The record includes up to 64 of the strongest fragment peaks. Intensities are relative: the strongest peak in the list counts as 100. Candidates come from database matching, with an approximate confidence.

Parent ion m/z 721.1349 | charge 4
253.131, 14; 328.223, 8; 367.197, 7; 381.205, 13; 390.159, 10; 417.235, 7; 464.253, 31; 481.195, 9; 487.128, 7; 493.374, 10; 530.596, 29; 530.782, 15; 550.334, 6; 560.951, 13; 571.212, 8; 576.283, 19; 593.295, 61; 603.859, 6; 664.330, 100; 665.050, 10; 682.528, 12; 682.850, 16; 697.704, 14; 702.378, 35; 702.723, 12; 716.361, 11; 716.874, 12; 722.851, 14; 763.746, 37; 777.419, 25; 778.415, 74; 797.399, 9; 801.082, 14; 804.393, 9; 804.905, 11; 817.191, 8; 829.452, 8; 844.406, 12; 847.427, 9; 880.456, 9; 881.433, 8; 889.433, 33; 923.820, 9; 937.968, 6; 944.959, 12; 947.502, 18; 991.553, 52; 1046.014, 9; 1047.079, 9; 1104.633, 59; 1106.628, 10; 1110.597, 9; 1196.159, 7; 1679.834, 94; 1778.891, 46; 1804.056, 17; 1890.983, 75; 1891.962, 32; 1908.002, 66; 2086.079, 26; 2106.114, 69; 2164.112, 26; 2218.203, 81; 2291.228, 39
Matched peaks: y6 664.330, b20 2218.203, b18 1890.983, y5 593.295, y9 1104.633, y8 991.553, b21³⁺ 763.746, b19³⁺ 702.378, b17²⁺ 889.433, y4 464.253, y7 777.419, parent-NH3⁴⁺ 716.874, b17-H2O²⁺ 880.456, b15²⁺ 804.393, internal LK[+86.0368] 328.223, y3 367.197, b5 550.334
Rank 1: VIHLSNLPHSGYSDSAVLK[+86.0368]LAEPYGK - toss-up, 40%

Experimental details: Species: Mus musculus. The sample: material: kidney. Protease for the digest: trypsin. Instrument | timsTOF Pro. Where isotope peaks gave a fragment's charge, it was converted to its singly charged m/z.